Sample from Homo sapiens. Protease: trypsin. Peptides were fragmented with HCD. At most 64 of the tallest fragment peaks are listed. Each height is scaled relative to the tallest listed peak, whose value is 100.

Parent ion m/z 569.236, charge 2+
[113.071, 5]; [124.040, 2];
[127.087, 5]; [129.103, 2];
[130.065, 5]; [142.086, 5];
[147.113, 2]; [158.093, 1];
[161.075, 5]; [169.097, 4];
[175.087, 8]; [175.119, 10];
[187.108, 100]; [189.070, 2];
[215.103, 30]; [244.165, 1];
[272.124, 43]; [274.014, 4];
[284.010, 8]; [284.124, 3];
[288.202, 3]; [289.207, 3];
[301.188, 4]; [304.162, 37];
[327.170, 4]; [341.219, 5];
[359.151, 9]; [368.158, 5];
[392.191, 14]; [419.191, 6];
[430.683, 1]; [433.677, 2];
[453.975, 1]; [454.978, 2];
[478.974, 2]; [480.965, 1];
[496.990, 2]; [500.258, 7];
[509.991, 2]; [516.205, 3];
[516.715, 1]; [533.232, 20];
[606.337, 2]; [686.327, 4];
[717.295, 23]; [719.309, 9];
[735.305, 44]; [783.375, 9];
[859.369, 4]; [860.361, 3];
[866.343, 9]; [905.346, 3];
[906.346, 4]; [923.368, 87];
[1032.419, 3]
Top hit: DVGM(ox)WNDER
Reliability: 50%
Other contenders: DVGMW(ox)NDER (50%)
Localization is not certain.
Observed mass: 1136.457 Da
Peak identities for the first candidate: {"158.09": "y1-NH3+", "175.12": "y1+", "187.11": "a2+", "215.10": "b2+", "272.12": "b3+", "304.16": "y2+", "419.19": "y3+", "433.68": "y6++", "516.21": "y4-NH3+", "533.23": "y4+", "719.31": "y5+", "859.37": "y7-CH4SO+", "866.34": "y6+", "906.35": "y7-NH3+", "923.37": "y7+"}